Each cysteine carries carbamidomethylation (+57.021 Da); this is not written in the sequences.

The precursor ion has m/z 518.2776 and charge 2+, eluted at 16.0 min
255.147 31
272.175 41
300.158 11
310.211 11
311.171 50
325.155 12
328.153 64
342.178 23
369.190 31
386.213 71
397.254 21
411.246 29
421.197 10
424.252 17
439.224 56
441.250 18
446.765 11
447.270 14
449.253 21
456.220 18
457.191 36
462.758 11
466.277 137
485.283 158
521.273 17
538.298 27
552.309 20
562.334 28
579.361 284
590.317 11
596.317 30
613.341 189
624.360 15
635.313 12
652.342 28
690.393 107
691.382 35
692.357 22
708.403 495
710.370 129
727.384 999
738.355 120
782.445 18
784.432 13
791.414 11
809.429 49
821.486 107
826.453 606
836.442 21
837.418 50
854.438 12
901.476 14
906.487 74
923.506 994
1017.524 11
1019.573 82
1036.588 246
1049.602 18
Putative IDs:
1. (+27.99)-DALEIYKR, 85%
Calculated mass: 1034.5397 Da
Error: +1.0 ppm
Share of listed intensity explained: 24%
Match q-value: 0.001
Source protein: Clathrin coat assembly protein AP180 (Snap91, Q61548)
Measured neutral mass: 1034.541 Da
Explained peaks:
y3: 466.277
y4: 579.361
y5: 708.403
y6: 821.486
y6²⁺: 411.246
y7²⁺: 446.765
b3: 328.153
b4: 457.191
y3-NH3: 449.253
y4-NH3: 562.334
y5-H2O: 690.393
y5-NH3: 691.382
a3: 300.158

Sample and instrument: Sample from Mus musculus. Camk2a+ excitatory neurons in mice were labelled in vivo with a cell-type-specific BONCAT tool (mutant PheRS expressed under Camk2a-Cre), brain regions were dissected, and labelled nascent proteins were enriched and analysed by LC-MS. These runs compare cortex from a BONCAT transgenic mouse with a wild-type background control to identify labelled neuronal proteins. The enzyme used for digestion was trypsin. Instrument: timsTOF Pro.